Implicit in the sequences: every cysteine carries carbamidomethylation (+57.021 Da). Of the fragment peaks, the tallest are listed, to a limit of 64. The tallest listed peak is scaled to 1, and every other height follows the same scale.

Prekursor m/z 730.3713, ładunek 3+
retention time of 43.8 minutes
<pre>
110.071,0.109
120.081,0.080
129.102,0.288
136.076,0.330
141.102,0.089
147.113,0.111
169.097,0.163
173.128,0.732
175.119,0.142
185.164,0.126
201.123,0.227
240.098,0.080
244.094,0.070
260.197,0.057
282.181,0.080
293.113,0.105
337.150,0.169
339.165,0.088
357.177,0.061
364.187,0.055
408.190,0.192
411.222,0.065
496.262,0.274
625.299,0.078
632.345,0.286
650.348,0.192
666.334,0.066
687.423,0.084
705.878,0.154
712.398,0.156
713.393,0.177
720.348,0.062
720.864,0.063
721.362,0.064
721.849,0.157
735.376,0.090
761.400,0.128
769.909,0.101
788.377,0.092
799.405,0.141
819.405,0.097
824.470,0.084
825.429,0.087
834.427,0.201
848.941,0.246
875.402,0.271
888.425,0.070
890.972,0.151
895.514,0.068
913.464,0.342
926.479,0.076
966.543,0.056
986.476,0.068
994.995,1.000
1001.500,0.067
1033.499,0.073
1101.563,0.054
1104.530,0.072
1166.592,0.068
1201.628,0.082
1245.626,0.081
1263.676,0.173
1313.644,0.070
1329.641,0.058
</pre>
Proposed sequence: SIYEVQRPDLISYEPHSR, 99%
Modifications: none
Elemental formula: C97H149N27O31
Precursor error: +0.4 ppm
Backbone bonds with an ion: 13 of 17
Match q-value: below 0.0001
Stretches of unproven order: S1-I2, P8-D9, P15-S17
Identified fragments: 175.119 [y1]; 496.262 [y4]; 625.299 [y5]; 788.377 [y6]; 875.402 [y7]; 1101.563 [y9]; 1313.644 [y11]; 735.376 [y12 2+]; 799.405 [y13 2+]; 848.941 [y14 2+]; 913.464 [y15 2+]; 994.995 [y16 2+]; 201.123 [b2]; 364.187 [b3]; 720.348 [b6]; 1201.628 [b10]; 986.476 [y16-NH3 2+]; 173.128 [a2]; 293.113 [internal-YE]; 339.165 [internal-EVQ-H2O]; 357.177 [internal-EVQ]; 110.071 [imm(H)]; 136.076 [imm(Y)]

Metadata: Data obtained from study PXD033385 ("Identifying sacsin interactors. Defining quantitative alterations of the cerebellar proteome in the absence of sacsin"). Organisms in this study: Homo sapiens and Mus musculus. Experimental condition: strain: C57BL/6; material: cerebellum; genotype: Sacs knockout; extract: whole tissue lysate (8 M urea); method: Orbitrap Exploris 480. The peptides come from proteins digested with trypsin. Peptide fragmentation: HCD.